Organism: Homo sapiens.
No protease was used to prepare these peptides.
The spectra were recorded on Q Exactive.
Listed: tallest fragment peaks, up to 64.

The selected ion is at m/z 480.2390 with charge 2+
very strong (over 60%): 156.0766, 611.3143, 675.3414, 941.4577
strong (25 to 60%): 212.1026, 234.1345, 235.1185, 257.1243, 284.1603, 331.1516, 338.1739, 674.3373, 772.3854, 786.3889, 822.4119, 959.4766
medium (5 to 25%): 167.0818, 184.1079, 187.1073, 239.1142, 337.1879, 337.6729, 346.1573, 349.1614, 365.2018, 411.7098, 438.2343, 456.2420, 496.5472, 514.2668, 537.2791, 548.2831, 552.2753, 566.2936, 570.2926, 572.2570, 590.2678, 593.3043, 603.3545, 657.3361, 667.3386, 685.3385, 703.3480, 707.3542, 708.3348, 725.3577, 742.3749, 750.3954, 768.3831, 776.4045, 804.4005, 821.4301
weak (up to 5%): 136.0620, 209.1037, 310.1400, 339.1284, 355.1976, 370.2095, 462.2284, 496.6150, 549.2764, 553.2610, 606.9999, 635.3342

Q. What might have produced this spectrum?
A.
1) HPNPGSITH 0.99

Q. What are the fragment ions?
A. y1 (156.08), int. PN-CO (184.11), int. PN (212.10), b2 (235.12), y2-H2O (239.11), y2 (257.12), b3-H2O (331.15), b3 (349.16), int. PGSI (355.20), y3 (370.21), y8++ (411.71), int. PGSIT (456.24), y5 (514.27), int. PNPGSI (566.29), b6-H2O (572.26), b6 (590.27), y6-H2O (593.30), y6 (611.31), b7-H2O (685.34), b7 (703.35), y7-NH3 (708.33), y7 (725.36), a8 (776.40), b8-H2O (786.39), b8 (804.40), y8 (822.41)

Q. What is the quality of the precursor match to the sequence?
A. Calculation gives m/z 480.2383, hence an error of +1.4 ppm.

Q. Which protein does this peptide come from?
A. Mediator of RNA polymerase II transcription subunit 12 (MED12, Q93074), residues 1823 to 1831.